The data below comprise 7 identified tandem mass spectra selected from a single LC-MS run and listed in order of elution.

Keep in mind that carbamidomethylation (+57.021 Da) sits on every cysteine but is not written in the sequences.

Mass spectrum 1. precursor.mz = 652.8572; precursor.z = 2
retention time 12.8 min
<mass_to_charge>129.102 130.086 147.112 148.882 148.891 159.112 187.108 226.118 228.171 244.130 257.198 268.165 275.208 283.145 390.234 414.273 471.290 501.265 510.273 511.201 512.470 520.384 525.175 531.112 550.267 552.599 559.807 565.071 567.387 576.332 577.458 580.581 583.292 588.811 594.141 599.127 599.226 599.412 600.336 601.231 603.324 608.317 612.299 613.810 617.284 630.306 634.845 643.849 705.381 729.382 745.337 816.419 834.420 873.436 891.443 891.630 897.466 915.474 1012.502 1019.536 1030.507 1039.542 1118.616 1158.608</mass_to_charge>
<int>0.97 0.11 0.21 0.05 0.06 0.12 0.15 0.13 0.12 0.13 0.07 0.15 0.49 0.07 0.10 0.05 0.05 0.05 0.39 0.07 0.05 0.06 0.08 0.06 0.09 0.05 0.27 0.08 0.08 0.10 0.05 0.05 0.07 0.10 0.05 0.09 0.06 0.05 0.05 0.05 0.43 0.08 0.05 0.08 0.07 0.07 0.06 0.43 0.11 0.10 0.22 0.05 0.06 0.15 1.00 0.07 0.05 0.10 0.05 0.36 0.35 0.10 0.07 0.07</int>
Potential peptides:
* VSVKGEESVDKK 0.99
Peaks accounted for: 891.443: y(8), 129.102: y(1)-H2O, 275.208: y(2), 643.849: precursor-H2O^2, 603.324: y(11)^2, 510.273: y(9)^2, 1019.536: y(9), 1030.507: b(10), 559.807: y(10)^2, 147.112: y(1), 187.108: b(2), 873.436: y(8)-H2O, 268.165: b(3)-H2O, 244.130: int DK, 228.171: int VK, 159.112: a(2), 705.381: y(6), 130.086: y(1)-NH3, 390.234: y(3), 576.332: y(5), 729.382: b(7), 915.474: b(9), 1158.608: b(11), 1118.616: y(10), 257.198: y(2)-H2O, 834.420: y(7), 1012.502: b(10)-H2O, 600.336: b(6), 816.419: b(8), 897.466: b(9)-H2O, 414.273: b(4), 471.290: b(5), 501.265: y(9)-H2O^2

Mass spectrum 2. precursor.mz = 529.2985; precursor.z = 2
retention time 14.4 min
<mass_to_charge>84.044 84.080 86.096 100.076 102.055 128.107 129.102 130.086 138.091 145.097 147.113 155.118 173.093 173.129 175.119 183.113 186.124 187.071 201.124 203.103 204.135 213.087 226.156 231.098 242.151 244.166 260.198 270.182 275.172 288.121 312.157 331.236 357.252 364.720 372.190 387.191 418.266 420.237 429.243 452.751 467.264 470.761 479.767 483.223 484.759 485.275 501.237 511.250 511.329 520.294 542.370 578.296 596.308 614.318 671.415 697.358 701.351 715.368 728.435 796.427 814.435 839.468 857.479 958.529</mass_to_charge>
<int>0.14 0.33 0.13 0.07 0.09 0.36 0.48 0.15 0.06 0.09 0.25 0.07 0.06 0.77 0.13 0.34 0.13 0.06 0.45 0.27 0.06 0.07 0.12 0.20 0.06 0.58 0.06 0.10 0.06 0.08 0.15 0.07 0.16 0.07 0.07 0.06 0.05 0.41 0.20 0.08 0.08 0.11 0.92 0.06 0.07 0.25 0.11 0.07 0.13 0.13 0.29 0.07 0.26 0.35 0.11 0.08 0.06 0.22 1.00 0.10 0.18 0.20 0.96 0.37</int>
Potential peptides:
* VTEGEGKLPK 0.99
Peaks accounted for: 728.435: y(7), 857.479: y(8), 479.767: y(9)^2, 173.129: a(2), 244.166: y(2), 129.102: y(1)-H2O, 201.124: b(2), 420.237: y(8)-H2O^2, 958.529: y(9), 183.113: b(2)-H2O, 84.080: K-NH3 immonium, 542.370: y(5), 203.103: int TE-CO, 147.113: y(1), 429.243: y(8)^2, 839.468: y(8)-H2O, 231.098: int TE, 814.435: b(8), 357.252: y(3), 312.157: b(3)-H2O, 130.086: y(1)-NH3, 84.044: E-H2O immonium, 86.096: L/I immonium, 520.294: precursor-H2O^2, 186.124: int GK, 226.156: y(2)-H2O, 470.761: y(9)-H2O^2, 671.415: y(6), 796.427: b(8)-H2O, 102.055: E immonium, 288.121: int TEG, 213.087: int TE-H2O, 372.190: int GEGK, 364.720: y(7)^2, 701.351: b(7), 187.071: int EG, 387.191: b(4)

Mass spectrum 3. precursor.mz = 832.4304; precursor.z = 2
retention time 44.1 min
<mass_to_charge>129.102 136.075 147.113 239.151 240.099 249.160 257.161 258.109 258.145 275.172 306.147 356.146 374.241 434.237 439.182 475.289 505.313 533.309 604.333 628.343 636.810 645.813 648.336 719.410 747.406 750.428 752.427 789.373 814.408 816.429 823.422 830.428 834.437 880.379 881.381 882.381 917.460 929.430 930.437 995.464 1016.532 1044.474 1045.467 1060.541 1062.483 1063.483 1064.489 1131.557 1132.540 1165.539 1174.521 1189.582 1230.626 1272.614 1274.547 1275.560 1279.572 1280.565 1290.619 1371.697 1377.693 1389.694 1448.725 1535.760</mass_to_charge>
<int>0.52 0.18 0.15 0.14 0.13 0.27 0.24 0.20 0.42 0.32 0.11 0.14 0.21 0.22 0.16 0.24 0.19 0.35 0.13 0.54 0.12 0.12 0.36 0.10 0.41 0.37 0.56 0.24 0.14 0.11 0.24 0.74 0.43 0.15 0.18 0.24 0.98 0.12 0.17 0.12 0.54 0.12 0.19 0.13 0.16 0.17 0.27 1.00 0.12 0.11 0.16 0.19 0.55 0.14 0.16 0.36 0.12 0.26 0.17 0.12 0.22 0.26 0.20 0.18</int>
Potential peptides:
* KSAFVDVSPEETVQK 0.99
Peaks accounted for: 1131.557: y(10), 917.460: y(8), 830.428: y(7), 1230.626: y(11), 1016.532: y(9), 129.102: y(1)-H2O, 834.437: b(8), 258.145: y(2)-NH3, 747.406: b(7), 648.336: b(6), 533.309: b(5), 275.172: y(2), 1389.694: b(13), 257.161: y(2)-H2O, 475.289: y(4), 823.422: precursor-H2O^2, 434.237: b(4), 1377.693: y(12), 374.241: y(3), 1448.725: y(13), 505.313: a(5), 1189.582: b(11), 1535.760: y(14), 1290.619: b(12), 147.113: y(1), 1272.614: b(12)-H2O, 356.146: int PEE, 1060.541: b(10), 604.333: y(5), 636.810: b(12)-H2O^2, 645.813: b(12)^2, 306.147: int SAF, 816.429: b(8)-H2O, 719.410: a(7)

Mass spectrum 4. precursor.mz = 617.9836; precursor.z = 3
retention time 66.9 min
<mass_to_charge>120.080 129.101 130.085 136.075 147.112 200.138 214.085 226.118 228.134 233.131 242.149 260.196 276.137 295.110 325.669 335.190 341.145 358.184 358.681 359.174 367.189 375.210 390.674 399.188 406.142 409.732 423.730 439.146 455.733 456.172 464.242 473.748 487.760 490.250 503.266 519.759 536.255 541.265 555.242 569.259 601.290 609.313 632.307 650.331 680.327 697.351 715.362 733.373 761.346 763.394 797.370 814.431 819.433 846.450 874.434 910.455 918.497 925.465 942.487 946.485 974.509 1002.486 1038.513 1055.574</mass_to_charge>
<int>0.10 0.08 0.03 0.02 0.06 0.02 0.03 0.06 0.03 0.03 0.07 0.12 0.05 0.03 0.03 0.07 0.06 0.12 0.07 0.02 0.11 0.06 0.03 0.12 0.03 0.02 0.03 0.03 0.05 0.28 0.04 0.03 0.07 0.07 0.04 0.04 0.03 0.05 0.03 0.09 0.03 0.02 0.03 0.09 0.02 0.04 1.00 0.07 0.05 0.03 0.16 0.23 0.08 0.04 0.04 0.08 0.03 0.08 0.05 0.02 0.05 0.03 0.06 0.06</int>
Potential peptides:
* M[Oxidation]KVQFM[Oxidation]LQVPQDDIK 0.99
Peaks accounted for: 715.362: y(6), 456.172: int PQDD, 814.431: y(7), 797.370: b(6), 399.188: b(6)^2, 260.196: y(2), 358.184: y(6)^2, 120.080: F immonium, 650.331: b(5), 569.259: int PQDDI, 910.455: b(7), 925.465: y(8)-NH3, 129.101: y(1)-H2O, 242.149: int LQ, 490.250: y(4), 733.373: b(6)-CH4SO, 375.210: b(3), 147.112: y(1), 1055.574: y(9), 341.145: int PQD, 226.118: int PQ, 1038.513: b(8), 942.487: y(8), 455.733: b(7)^2, 276.137: b(2), 974.509: b(8)-CH4SO, 503.266: b(4), 519.759: b(8)^2, 846.450: b(7)-CH4SO, 697.351: y(6)-H2O, 130.085: y(1)-NH3, 325.669: b(5)^2, 295.110: int FM[Oxidation], 601.290: y(5)-NH3, 390.674: b(6)-NH3^2, 536.255: int QFM[Oxidation]L, 228.134: int VQ, 200.138: int VQ-CO, 609.313: b(10)-NH3^2

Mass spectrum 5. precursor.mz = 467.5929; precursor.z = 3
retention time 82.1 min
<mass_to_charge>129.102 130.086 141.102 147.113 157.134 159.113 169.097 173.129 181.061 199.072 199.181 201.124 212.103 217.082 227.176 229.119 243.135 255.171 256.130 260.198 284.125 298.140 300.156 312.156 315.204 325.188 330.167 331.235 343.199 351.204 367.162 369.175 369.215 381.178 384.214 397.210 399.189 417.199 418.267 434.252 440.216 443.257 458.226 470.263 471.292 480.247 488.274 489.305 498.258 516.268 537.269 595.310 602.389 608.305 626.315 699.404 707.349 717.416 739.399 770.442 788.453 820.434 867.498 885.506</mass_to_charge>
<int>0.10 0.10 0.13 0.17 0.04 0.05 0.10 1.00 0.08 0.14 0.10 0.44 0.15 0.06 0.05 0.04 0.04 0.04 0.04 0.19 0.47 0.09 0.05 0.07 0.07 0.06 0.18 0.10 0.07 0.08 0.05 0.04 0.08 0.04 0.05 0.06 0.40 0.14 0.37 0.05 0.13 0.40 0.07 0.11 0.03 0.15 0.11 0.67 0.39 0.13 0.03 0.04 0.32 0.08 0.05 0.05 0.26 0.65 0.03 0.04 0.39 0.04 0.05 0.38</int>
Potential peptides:
* SLESVPADLASAIK 0.99
Peaks accounted for: 173.129: a(2), 489.305: y(5), 717.416: y(7), 284.125: int PAD, 201.124: b(2), 443.257: y(9)^2, 399.189: b(4)-H2O, 498.258: b(5)-H2O, 788.453: y(8), 885.506: y(9), 418.267: y(4), 602.389: y(6), 260.198: y(2), 330.167: b(3), 147.113: y(1), 199.072: int ES-H2O, 417.199: b(4), 516.268: b(5), 141.102: int PA-CO, 488.274: a(5), 331.235: y(3), 129.102: y(1)-H2O, 130.086: y(1)-NH3, 169.097: int PA, 312.156: b(3)-H2O, 343.199: int LASA, 217.082: int ES, 397.210: int PADL, 434.252: y(9)-H2O^2, 300.156: int ADL, 699.404: y(7)-H2O, 867.498: y(9)-H2O, 243.135: int LE, 595.310: b(6)-H2O, 229.119: int DL, 770.442: y(8)-H2O, 471.292: y(5)-H2O

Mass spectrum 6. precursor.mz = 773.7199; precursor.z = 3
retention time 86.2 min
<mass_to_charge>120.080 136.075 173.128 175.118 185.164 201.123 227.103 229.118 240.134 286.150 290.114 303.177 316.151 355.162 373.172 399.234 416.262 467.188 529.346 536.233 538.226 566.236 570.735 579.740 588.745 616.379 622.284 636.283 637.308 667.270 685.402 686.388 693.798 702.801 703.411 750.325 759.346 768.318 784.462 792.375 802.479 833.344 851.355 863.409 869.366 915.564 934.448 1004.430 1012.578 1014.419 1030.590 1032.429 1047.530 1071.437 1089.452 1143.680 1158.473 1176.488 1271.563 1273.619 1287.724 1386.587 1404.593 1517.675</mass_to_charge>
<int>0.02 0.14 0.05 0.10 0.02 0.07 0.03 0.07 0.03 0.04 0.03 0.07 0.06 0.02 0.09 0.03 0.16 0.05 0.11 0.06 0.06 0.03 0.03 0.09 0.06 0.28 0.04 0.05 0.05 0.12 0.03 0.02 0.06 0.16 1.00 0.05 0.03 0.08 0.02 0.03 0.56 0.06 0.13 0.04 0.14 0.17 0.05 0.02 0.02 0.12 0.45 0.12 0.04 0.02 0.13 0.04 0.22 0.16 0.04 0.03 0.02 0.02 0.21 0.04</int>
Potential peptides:
* AEEHAETTYGSIDLVSSIIQR 0.99
Peaks accounted for: 703.411: y(6), 802.479: y(7), 1030.590: y(9), 616.379: y(5), 1158.473: b(11)-H2O, 1404.593: b(13), 915.564: y(8), 702.801: b(13)^2, 1176.488: b(11), 416.262: y(3), 869.366: b(8), 136.075: Y immonium, 851.355: b(8)-H2O, 1089.452: b(10), 667.270: b(6), 1032.429: b(9), 1014.419: b(9)-H2O, 529.346: y(4), 175.118: y(1), 579.740: b(11)-H2O^2, 373.172: int GSID, 768.318: b(7), 303.177: y(2), 201.123: int SI, 229.118: int ID, 538.226: b(5), 693.798: b(13)-H2O^2, 588.745: b(11)^2, 316.151: int SID, 636.283: b(12)-H2O^2, 173.128: int SI-CO, 467.188: b(4), 1271.563: b(12)-H2O, 1517.675: b(14), 286.150: y(2)-NH3, 1143.680: y(10), 759.346: b(14)^2, 685.402: y(6)-H2O, 399.234: y(3)-NH3, 1012.578: y(9)-H2O, 784.462: y(7)-H2O, 686.388: y(6)-NH3, 1386.587: b(13)-H2O, 1004.430: a(9), 1071.437: b(10)-H2O, 1287.724: y(12)

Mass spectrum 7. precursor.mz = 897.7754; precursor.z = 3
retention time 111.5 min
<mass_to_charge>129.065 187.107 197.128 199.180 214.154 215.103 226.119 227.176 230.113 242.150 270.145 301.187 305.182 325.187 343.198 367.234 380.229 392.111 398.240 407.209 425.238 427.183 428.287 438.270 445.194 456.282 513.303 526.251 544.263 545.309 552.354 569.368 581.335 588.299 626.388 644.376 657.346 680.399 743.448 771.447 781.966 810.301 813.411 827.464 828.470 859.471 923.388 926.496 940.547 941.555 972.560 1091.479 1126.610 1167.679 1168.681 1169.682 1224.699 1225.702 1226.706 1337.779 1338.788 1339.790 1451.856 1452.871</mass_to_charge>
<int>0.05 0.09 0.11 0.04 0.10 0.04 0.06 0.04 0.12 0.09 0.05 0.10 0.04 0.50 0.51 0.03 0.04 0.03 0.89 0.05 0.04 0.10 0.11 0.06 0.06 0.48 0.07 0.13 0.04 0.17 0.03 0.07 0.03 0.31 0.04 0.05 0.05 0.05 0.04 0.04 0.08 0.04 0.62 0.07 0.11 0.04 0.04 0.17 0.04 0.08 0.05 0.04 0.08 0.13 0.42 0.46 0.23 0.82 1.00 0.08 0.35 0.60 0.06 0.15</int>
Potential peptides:
* DVETVLTM[Oxidation]GIM[Oxidation]EDVSIIPQPADTGK 0.90
Peaks accounted for: 813.411: y(8), 588.299: y(6), 926.496: y(9), 526.251: b(5)-H2O, 427.183: b(4)-H2O, 187.107: a(2), 1126.610: y(11), 445.194: b(4), 407.209: y(8)^2, 657.346: b(6), 544.263: b(5), 215.103: b(2), 305.182: y(3), 392.111: int M[Oxidation]ED
Probably co-isolated: ITQIIGPVLDVVFPPGK/2 at m/z 897.03, with 301.187: y(3), 343.198: b(3), 398.240: y(4), 456.282: b(4), 545.309: y(5), 569.368: b(5), 626.388: b(6), 644.376: y(6), 743.448: y(7), 1167.679: y(11), 1224.699: y(12), 1337.779: y(13)

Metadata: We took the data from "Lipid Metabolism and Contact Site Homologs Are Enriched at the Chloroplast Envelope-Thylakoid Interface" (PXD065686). The sample was prepared from Lathyrus oleraceus. The peptides result from digestion with trypsin. Run on Orbitrap Eclipse.